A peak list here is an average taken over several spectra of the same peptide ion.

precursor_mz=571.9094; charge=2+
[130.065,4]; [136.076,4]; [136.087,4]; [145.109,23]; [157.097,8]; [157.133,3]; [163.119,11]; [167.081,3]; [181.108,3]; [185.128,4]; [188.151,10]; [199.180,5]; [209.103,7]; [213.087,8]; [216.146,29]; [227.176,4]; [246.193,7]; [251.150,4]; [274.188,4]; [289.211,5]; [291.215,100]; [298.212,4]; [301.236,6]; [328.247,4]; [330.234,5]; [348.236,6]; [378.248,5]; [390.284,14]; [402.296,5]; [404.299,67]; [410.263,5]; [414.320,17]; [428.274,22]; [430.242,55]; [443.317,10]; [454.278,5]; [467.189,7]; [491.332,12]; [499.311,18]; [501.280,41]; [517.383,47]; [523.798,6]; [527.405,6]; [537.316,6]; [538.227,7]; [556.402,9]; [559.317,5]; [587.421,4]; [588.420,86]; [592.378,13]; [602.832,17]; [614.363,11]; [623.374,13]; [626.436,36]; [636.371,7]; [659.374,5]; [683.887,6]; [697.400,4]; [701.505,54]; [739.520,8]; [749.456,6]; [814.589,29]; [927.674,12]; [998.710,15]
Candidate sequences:
- [iTRAQ4plex]-AILLALLK[iTRAQ4plex] (0.99)
Cleavages seen: 7 of 7
Order not shown by the fragments: none
Annotation:
291.22 → y1
404.30 → y2
517.38 → y3
588.42 → y4
701.51 → y5
814.59 → y6
927.67 → y7
216.15 → b1
626.44 → b5
739.52 → b6
274.19 → y1-NH3
188.15 → a1
301.24 → a2
414.32 → a3
157.13 → int LA-CO
185.13 → int LA
199.18 → int IL-CO
227.18 → int IL
298.21 → int LLA
145.11 → whole tag

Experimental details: The specimen is from Plasmodium falciparum. Dissociation method: HCD.